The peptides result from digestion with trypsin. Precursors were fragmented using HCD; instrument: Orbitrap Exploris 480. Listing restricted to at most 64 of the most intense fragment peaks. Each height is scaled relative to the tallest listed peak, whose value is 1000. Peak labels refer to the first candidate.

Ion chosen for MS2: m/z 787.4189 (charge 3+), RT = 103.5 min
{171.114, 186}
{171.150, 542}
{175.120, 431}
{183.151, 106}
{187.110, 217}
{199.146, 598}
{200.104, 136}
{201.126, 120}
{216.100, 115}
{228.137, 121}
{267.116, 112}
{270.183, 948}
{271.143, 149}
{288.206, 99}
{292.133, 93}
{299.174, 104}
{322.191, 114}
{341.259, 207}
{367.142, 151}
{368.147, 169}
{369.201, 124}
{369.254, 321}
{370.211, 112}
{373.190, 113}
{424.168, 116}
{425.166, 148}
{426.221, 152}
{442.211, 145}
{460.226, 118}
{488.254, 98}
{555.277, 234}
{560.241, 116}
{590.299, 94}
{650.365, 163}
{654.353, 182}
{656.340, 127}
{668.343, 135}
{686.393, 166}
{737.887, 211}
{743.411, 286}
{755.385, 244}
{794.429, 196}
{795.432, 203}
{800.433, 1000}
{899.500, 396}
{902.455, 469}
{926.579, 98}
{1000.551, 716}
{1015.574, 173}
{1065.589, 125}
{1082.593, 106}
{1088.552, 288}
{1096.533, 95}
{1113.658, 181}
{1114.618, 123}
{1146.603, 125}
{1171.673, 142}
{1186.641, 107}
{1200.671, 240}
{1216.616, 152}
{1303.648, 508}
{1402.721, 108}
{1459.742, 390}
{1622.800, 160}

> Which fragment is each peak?
175.120 y1 +R, 369.201 y3 +GH, 426.221 y4 +G, 755.385 y7 +TVE, 902.455 y8 +F, 1088.552 y10 +SV, 1216.616 y11 +Q, 1303.648 y12 +S, 1402.721 y13 +V, 1459.742 y14 +G, 1622.800 y15 +Y, 199.146 b2 +VV, 270.183 b3 +A, 369.254 b4 +V, 171.150 a2, 341.259 a4, 200.104 GAA internal, 228.137 VGA internal, 271.143 GAAA internal, 292.133 AYG internal, 299.174 VGAA internal

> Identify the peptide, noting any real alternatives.
VVAVVGAAAYGVSQSVFTVEGGHR (0.99)
Probably mixed in: SVWSLTVGGPATELR/2 at m/z 786.93, with 187.110 b2, 288.206 y2, 373.190 b3, 460.226 b4, 686.393 y6, 743.411 y7, 800.433 y8, 899.500 y9, 1000.551 y10, 1200.671 y12